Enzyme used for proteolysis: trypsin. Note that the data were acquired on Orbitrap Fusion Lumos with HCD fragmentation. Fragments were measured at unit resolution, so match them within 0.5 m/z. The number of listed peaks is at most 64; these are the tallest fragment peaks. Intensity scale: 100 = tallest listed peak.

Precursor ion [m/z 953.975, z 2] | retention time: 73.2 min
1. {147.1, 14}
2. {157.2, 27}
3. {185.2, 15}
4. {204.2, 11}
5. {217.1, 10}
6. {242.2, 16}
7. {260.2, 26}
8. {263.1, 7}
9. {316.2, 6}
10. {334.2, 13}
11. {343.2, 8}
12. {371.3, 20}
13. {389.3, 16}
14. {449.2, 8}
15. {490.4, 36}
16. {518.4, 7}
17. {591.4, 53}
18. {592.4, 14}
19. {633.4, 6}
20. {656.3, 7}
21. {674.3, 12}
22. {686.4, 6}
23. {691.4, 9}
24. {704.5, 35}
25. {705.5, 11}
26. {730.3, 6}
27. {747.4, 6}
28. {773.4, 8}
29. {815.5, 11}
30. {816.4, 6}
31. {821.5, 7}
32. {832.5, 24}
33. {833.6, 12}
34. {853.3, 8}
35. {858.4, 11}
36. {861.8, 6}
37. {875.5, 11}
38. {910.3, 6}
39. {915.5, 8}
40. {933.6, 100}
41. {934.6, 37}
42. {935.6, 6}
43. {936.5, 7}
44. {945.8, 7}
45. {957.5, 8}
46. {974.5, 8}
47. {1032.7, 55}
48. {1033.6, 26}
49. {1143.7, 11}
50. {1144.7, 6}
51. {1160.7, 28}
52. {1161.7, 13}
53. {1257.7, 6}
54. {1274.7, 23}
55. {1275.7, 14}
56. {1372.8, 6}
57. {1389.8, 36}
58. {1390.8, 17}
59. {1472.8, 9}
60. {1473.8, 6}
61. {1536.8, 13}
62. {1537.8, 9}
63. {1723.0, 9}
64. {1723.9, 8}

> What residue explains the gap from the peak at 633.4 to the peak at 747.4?
The spacing comes out at 114.0. That corresponds to asparagine (N), residue mass 114.0.

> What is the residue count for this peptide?
17 residues long.

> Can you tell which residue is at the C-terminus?
Lysine, i.e. K.

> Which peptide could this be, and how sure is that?
AIGEM[+15.9949]DNQVTQLTTELK, probability 0.99

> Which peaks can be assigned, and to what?
y1	147.1
a2	157.2
b2	185.2
b3	242.2
y2	260.2
a4	343.2
b4	371.3
y3	389.3
y4	490.4
b5	518.4
y5	591.4
y5 M+1	592.4
b6	633.4
y6	704.5
y6 M+1	705.5
b7-NH3	730.3
b7	747.4
y7-NH3	815.5
y7-NH3 M+1	816.4
y7	832.5
b8-NH3	858.4
b8	875.5
y8-H2O	915.5
y8	933.6
y8 M+1	934.6
b9-NH3	957.5
b9	974.5
y9	1032.7
y9 M+1	1033.6
y10-NH3	1143.7
y10-NH3 M+1	1144.7
y10	1160.7
y10 M+1	1161.7
y11-NH3	1257.7
y11	1274.7
y11 M+1	1275.7
y12-NH3	1372.8
y12	1389.8
y12 M+1	1390.8
y13	1536.8
y13 M+1	1537.8
y15	1723.0
y15 M+1	1723.9

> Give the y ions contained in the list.
y1, y2, y3, y4, y5, y6, y7, y8, y9, y10, y11, y12, y13 and y15.

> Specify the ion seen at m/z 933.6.
You are looking at y8 at m/z 933.6, which corresponds to the last 8 residues (TQLTTELK), charge 1+.

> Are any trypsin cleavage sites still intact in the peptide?
None were missed.

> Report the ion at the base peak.
The peak at m/z 933.6 comes from y8, that is, the last 8 residues (TQLTTELK), charge 1+.